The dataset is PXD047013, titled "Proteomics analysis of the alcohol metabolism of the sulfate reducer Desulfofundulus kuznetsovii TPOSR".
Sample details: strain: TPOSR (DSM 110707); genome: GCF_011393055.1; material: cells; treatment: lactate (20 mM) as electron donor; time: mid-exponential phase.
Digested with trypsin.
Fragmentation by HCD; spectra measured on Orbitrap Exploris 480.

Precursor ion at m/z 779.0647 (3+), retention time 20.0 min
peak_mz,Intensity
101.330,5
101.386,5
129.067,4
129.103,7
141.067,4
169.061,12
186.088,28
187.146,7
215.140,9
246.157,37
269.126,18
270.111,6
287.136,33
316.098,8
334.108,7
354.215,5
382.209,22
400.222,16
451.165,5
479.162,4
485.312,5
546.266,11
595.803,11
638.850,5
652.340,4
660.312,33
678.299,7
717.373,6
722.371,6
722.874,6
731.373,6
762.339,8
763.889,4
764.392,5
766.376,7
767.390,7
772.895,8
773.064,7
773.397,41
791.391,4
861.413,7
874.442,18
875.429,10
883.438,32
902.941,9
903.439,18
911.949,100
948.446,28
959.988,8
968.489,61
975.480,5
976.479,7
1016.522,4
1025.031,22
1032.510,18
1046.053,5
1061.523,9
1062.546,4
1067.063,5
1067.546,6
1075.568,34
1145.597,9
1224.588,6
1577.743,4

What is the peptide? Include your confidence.
1. GQTLIGPHRDDLGTTINGQDAR (high)

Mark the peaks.
169.061 = b2-NH3; 186.088 = b2; 187.146 = internal TL-CO; 215.140 = internal TL; 246.157 = y2; 269.126 = b3-H2O; 270.111 = b3-NH3; 287.136 = b3; 382.209 = b4-H2O; 400.222 = b4; 546.266 = y5; 595.803 = b11 2+; 652.340 = b12 2+; 660.312 = y6; 717.373 = y20 3+; 722.371 = b14-H2O 2+; 722.874 = b14-H2O 2+ 13C; 731.373 = b14 2+; 766.376 = y14 2+; 772.895 = b15-H2O 2+; 773.064 = precursor-H2O 3+; 773.397 = y7; 874.442 = y8; 883.438 = y16 2+; 902.941 = y17-H2O 2+; 903.439 = y17-NH3 2+; 911.949 = y17 2+; 968.489 = y18 2+; 1016.522 = y19-NH3 2+; 1025.031 = y19 2+; 1032.510 = y10; 1075.568 = b10; 1145.597 = y11
Further peaks fit a co-eluting peptide: EGM[Oxidation]YISVNAEDASR (2+, m/z 779.35): 334.108 = b3; 762.339 = y7; 861.413 = y8; 948.446 = y9; 1061.523 = y10; 1224.588 = y11